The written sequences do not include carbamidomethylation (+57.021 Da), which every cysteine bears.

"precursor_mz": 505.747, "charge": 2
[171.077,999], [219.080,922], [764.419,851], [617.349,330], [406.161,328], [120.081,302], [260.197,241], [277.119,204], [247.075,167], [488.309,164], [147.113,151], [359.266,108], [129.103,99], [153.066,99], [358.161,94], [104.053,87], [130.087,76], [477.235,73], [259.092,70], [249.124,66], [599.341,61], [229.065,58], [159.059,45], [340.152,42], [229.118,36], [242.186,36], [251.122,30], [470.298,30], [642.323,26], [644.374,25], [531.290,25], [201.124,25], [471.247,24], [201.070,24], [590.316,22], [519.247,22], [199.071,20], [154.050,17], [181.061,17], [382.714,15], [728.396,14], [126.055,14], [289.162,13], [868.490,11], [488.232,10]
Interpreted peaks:
y1 147.11
y2 260.20
y3 359.27
y4 488.31
y5 617.35
y6 764.42
y6++ 382.71
b2 247.08
y1-H2O 129.10
y1-NH3 130.09
y2-H2O 242.19
y4-H2O 470.30
y5-H2O 599.34
b2-H2O 229.07
a2 219.08
internal EV-CO 201.12
internal EV 229.12
internal FE-CO 249.12
internal EE 259.09
internal FE 277.12
internal EEV-H2O 340.15
internal EEV 358.16
internal FEE 406.16
internal EEVL 471.25
imm. M 104.05
imm. F 120.08
Top hit: DMFEEVLK (prob. 99%)
Monoisotopic mass: 1009.4790 Da | Explained intensity: 75% | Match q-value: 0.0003

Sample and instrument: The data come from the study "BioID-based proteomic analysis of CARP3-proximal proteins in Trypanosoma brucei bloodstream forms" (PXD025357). Sample species: Trypanosoma brucei. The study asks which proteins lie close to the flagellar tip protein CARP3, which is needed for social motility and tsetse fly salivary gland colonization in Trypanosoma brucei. BioID streptavidin enrichment; short SDS-PAGE single band, reduction, alkylation, in-gel trypsin digest; nanoLC C18 108 min gradient on Q Exactive, positive mode, top-12 data-dependent HCD. Sample conditions: material: cells; time: bloodstream form. Proteins were cut into peptides with trypsin. Acquired on Q Exactive. Peaks come from MaxQuant's processed lists, in which most multiply charged fragments are given as 1+.